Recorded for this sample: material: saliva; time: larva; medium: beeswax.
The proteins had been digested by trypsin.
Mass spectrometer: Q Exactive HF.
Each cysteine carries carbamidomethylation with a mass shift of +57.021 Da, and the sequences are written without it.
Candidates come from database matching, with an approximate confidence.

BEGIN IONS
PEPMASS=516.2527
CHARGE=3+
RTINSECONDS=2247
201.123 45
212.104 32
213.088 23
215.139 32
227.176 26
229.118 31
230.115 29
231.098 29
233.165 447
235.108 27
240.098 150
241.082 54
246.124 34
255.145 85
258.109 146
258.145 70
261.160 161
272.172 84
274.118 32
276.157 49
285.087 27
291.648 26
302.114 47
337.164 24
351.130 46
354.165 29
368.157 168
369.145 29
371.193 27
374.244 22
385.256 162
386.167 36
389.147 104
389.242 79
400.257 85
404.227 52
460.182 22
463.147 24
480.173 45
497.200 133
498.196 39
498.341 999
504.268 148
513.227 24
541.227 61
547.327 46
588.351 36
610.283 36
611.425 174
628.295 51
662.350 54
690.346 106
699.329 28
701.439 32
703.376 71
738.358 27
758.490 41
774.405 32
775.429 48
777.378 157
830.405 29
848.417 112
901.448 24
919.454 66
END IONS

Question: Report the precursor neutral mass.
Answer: 1545.736 Da, the result of (m/z minus 1.00728) times 3.

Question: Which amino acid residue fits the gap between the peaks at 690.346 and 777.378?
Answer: A gap of 87.032 fits serine (S), residue mass 87.032.

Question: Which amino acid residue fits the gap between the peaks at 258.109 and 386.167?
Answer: Gap of 128.058 observed, consistent with residue mass 128.059 for glutamine (Q).

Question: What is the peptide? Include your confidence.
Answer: EQQEIAASWDLEK
Conf.: 0.99

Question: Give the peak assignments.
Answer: y2 at 276.157 | y3 at 389.242 | y4 at 504.268 | y5 at 690.346 | y6 at 777.378 | y7 at 848.417 | y8 at 919.454 | b2 at 258.109 | b3 at 386.167 | b5 at 628.295 | b6 at 699.329 | y2-H2O at 258.145 | y5-NH3^2 at 337.164 | y7-H2O at 830.405 | y8-H2O at 901.448 | b2-H2O at 240.098 | b2-NH3 at 241.082 | b3-H2O at 368.157 | b3-NH3 at 369.145 | b4-H2O at 497.200 | b5-H2O at 610.283 | a2 at 230.115 | internal QEI at 371.193 | internal SWD at 389.147 | internal ASWD at 460.182